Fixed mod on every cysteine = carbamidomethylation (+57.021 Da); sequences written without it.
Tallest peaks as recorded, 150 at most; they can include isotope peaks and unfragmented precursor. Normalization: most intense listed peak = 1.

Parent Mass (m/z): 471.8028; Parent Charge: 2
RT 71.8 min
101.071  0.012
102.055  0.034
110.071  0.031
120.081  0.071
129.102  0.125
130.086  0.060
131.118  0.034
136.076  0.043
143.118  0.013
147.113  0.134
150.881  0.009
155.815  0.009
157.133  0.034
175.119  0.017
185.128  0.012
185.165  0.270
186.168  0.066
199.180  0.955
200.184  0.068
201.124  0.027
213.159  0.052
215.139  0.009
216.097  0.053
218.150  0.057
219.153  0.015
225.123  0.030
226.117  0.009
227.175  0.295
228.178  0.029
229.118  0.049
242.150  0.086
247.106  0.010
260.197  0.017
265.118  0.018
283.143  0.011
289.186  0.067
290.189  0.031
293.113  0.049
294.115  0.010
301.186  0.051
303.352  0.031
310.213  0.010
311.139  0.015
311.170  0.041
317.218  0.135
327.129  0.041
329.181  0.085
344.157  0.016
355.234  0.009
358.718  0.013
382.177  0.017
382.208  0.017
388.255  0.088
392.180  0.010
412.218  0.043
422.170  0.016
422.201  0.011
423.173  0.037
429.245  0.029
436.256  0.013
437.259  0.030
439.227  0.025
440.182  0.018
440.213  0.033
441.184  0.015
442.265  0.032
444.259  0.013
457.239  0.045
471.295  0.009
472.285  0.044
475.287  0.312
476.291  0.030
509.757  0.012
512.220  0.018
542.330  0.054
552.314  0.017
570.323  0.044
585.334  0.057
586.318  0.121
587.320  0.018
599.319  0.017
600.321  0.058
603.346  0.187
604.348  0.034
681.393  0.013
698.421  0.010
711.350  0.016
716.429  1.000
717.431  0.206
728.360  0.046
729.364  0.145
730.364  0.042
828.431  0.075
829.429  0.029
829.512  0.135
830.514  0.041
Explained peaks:
mz,ion
147.113,y1+
260.197,y2+
317.218,y3+
388.255,y4+
475.287,y5+
603.346,y6+
716.429,y7+
358.718,y7++
829.512,y8+
227.175,b2+
129.102,y1-H2O+
130.086,y1-NH3+
585.334,y6-H2O+
586.318,y6-NH3+
698.421,y7-H2O+
199.180,a2+
216.097,QS internal
242.150,LQ internal
311.170,LQS-H2O internal
329.181,LQS internal
344.157,QSAG internal
355.234,ILQ internal
442.265,ILQS internal
101.071,Imm-Q
200.184,a2+ 13C
228.178,b2+ 13C
476.291,y5+ 13C
587.320,y6-NH3+ 13C
604.348,y6+ 13C
717.431,y7+ 13C
830.514,y8+ 13C
Best match: IILQSAGIK
Reliability: almost certain, 99%
Mods: none
Precursor error: +0.1 ppm
Matched intensity: 66%
Cleavages seen: 8 of 8
Order not shown by the fragments: none
Probable second peptide in the scan: IVEYFAAK, 2+, precursor 470.76. Ions: b2+ 213.159, y2+ 218.150, y3+ 289.186, y4+ 436.256, y5+ 599.319, y6+ 728.360

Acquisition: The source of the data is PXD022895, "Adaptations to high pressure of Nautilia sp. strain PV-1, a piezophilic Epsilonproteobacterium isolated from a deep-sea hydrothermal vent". The sample is from Nautilia sp. PV-1. The study examines how hydrostatic pressure affects protein expression in a piezophilic, thermophilic, chemolithoautotrophic deep-sea vent bacterium. Cells were grown in a high-pressure continuous culture at high pressure (20 MPa) and low pressure, and in low-pressure batch culture, and compared by label-free spectral-counting proteomics with two biological and two technical replicates. Sample details: strain: PV-1; material: cells; genome: NZ_CP026530. Digestion was done with trypsin. Acquisition instrument: Q Exactive HF.